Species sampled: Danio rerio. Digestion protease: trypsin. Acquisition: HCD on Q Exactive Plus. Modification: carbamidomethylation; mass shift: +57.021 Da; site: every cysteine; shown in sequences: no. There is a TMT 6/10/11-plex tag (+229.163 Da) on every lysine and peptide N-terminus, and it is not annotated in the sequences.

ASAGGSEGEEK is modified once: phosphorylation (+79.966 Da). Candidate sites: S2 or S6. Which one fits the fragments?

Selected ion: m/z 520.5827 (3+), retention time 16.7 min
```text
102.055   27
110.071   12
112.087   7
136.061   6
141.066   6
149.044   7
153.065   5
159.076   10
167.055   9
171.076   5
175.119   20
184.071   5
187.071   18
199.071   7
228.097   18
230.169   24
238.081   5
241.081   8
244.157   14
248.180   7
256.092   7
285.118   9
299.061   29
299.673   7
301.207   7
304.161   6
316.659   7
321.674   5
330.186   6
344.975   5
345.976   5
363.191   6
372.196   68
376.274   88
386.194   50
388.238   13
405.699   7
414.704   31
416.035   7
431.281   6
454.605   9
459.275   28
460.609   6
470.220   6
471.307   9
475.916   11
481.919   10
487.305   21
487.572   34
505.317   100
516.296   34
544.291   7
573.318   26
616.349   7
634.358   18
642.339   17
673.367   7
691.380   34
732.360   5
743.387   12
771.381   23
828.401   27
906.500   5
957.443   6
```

Assigned site S6: ASAGGS(ph)EGEEK. The fragment evidence, b3 at 459.275, b4 at 516.296 and b5 at 573.318, agrees with S6 but not with S2.

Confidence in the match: 99%
What each peak is: {"376.274": "y1 +K", "505.317": "y2 +E", "634.358": "y3 +E", "691.380": "y4 +G", "301.207": "b1 +A", "388.238": "b2 +S", "459.275": "b3 +A", "516.296": "b4 +G", "573.318": "b5 +G", "487.305": "y2-H2O", "244.157": "y2-H2O++", "616.349": "y3-H2O", "673.367": "y4-H2O", "642.339": "b6-H3PO4", "771.381": "b7-H3PO4", "828.401": "b8-H3PO4", "957.443": "b9-H3PO4", "431.281": "a3", "141.066": "internal SA-H2O", "159.076": "internal SA", "187.071": "internal EG", "102.055": "Imm-E", "230.169": "whole tag"}